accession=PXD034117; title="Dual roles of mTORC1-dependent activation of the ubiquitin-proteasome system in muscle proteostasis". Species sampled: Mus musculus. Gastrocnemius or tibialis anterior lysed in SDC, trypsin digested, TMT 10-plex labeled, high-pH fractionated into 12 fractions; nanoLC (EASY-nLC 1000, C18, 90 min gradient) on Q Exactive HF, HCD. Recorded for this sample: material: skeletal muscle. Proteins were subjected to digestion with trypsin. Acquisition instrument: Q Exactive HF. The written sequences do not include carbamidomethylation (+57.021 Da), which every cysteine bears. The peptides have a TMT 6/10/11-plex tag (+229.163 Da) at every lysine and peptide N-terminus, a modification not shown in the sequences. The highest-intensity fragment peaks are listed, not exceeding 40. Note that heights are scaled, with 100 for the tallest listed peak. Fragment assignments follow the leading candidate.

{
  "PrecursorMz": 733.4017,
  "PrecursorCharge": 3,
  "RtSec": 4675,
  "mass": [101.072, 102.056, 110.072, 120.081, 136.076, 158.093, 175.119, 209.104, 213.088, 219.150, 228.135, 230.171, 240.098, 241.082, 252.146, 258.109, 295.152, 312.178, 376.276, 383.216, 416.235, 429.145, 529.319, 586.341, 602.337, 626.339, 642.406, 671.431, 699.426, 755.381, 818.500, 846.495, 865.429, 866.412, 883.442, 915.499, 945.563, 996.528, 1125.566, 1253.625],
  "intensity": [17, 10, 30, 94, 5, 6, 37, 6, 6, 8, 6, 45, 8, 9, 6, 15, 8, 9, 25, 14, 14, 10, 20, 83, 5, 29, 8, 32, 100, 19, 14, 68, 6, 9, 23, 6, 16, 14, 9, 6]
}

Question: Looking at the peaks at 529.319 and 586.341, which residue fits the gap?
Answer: The separation is 57.022, consistent with glycine (G) at residue mass 57.021.

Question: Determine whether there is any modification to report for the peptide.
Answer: No reportable modification.

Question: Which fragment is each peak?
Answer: imm(Q) at 101.072, imm(E) at 102.056, imm(H) at 110.072, imm(F) at 120.081, y1-NH3 at 158.093, y1 at 175.119, AH internal at 209.104, VQ internal at 228.135, tag ion at 230.171, QE-H2O internal at 240.098, QE internal at 258.109, y2-NH3 at 295.152, y2 at 312.178, y3 at 383.216, b2 at 416.235, b3 at 529.319, b4 at 586.341, y6 at 626.339, a5 at 671.431, b5 at 699.426, y7 at 755.381, a6 at 818.500, b6 at 846.495, y8-H2O at 865.429, y8-NH3 at 866.412, y8 at 883.442, b7 at 945.563, y9 at 996.528, y10 at 1125.566, y11 at 1253.625

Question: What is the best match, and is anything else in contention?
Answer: GELGIFVQEIQEGSVAHR
Probability: 99%

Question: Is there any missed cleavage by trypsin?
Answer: Count: 0.

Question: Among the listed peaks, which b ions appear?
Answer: b2, b3, b4, b5, b6 and b7.